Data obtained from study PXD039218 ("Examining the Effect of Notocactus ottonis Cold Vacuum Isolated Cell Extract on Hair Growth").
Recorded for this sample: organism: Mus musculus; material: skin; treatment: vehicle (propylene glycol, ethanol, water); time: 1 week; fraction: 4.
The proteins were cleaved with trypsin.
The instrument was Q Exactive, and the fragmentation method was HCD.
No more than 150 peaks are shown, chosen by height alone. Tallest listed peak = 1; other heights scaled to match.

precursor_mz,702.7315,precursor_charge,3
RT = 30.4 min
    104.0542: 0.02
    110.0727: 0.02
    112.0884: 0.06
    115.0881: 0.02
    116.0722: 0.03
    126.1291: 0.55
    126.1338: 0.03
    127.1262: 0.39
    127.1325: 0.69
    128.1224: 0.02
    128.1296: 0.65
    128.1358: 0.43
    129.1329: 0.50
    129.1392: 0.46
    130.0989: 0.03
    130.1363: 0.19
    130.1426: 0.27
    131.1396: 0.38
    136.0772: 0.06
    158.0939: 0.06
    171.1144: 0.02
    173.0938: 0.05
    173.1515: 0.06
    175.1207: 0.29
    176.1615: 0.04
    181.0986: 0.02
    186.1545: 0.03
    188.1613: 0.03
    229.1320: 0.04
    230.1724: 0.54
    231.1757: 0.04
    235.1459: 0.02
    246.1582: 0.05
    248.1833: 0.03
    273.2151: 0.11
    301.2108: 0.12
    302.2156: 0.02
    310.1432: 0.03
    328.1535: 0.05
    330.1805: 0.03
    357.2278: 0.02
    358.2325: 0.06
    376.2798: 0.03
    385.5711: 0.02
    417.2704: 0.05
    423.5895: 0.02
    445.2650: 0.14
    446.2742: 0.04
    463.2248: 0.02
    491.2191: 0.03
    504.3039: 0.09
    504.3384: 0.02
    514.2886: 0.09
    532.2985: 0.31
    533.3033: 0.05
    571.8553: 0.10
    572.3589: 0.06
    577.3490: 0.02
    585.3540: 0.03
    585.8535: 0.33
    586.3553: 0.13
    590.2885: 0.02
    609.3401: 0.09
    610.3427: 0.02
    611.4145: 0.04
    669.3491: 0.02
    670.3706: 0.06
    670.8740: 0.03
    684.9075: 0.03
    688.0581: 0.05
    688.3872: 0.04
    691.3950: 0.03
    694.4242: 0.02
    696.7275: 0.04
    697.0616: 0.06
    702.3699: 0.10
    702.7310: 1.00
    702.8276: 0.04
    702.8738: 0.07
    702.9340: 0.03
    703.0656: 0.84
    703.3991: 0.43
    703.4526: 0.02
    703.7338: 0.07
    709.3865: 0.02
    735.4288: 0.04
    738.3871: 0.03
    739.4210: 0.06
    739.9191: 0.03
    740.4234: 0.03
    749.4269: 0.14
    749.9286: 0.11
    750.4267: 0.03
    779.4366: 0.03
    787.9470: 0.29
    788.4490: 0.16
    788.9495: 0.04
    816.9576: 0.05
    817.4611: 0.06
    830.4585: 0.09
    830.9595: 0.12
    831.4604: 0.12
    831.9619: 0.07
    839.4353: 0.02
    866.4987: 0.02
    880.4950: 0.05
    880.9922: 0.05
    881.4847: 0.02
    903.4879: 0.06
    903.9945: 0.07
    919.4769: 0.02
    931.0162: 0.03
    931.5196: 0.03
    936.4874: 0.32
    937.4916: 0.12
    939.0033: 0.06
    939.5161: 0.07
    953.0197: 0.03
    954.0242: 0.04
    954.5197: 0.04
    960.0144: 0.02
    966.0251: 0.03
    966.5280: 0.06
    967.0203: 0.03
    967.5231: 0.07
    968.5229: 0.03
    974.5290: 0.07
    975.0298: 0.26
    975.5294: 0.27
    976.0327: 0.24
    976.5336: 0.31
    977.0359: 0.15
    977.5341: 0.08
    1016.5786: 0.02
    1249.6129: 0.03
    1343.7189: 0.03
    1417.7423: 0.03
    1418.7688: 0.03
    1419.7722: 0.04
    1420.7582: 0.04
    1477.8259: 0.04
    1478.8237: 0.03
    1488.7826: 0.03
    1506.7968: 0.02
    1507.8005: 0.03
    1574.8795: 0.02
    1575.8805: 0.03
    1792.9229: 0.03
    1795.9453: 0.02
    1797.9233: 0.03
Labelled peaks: {"112.0884": "imm R-NH3", "126.1291": "reporter ion", "126.1338": "reporter ion", "127.1262": "reporter ion", "127.1325": "reporter ion", "128.1224": "reporter ion", "128.1296": "reporter ion", "128.1358": "reporter ion", "129.1329": "reporter ion", "129.1392": "reporter ion", "130.1363": "reporter ion", "130.1426": "reporter ion", "131.1396": "reporter ion", "136.0772": "imm Y", "158.0939": "y1-NH3", "173.0938": "internal-TA", "175.1207": "y1", "229.1320": "y2-NH3", "230.1724": "tag ion", "231.1757": "tag ion isotope", "246.1582": "y2", "273.2151": "a1", "301.2108": "b1", "302.2156": "b1 isotope", "310.1432": "internal-PTE-H2O", "328.1535": "internal-PTE", "330.1805": "y3-NH3", "358.2325": "b2", "417.2704": "a3", "445.2650": "b3", "446.2742": "y4", "491.2191": "internal-PTEY", "504.3039": "a4", "514.2886": "b4-H2O", "532.2985": "b4", "533.3033": "b4 isotope", "585.8535": "b8^2+", "586.3553": "b8^2+ isotope", "590.2885": "internal-PTEYV", "609.3401": "y5", "610.3427": "y5 isotope", "684.9075": "b10^2+", "696.7275": "p-H2O^3+", "697.0616": "p-H2O^3+ isotope", "702.7310": "p^3+", "738.3871": "y6", "739.4210": "y11^2+", "739.9191": "y11^2+ isotope", "740.4234": "y11^2+ 2nd isotope", "749.4269": "b11^2+", "749.9286": "b11^2+ isotope", "750.4267": "b11^2+ 2nd isotope", "779.4366": "y12-NH3^2+", "787.9470": "y12^2+", "788.4490": "y12^2+ isotope", "788.9495": "y12^2+ 2nd isotope", "830.9595": "b12^2+", "831.4604": "b12^2+ isotope", "831.9619": "b12^2+ 2nd isotope", "839.4353": "y7", "880.4950": "b13^2+", "880.9922": "b13^2+ isotope", "903.4879": "y15^2+", "903.9945": "y15^2+ isotope", "931.0162": "b14^2+", "931.5196": "b14^2+ isotope", "936.4874": "y8", "937.4916": "y8 isotope", "966.5280": "b15^2+", "1477.8259": "y11", "1478.8237": "y11 isotope", "1574.8795": "y12", "1575.8805": "y12 isotope"}
Peptide matches:
1. (tmt)-AGSSPPSK(tmt)PTEYVTAR - 0.99
Mods: a TMT 6/10/11-plex tag on the N-terminus and a TMT 6/10/11-plex tag on K8; Theoretical neutral mass: 2105.1523 Da; Error: +9.7 ppm; Share of listed intensity explained: 68%; Bond coverage: 13 of 15; Protein match: Titin (Ttn, A2ASS6); Observed mass: 2105.173 Da; Residues whose order the peaks leave open: P6-K8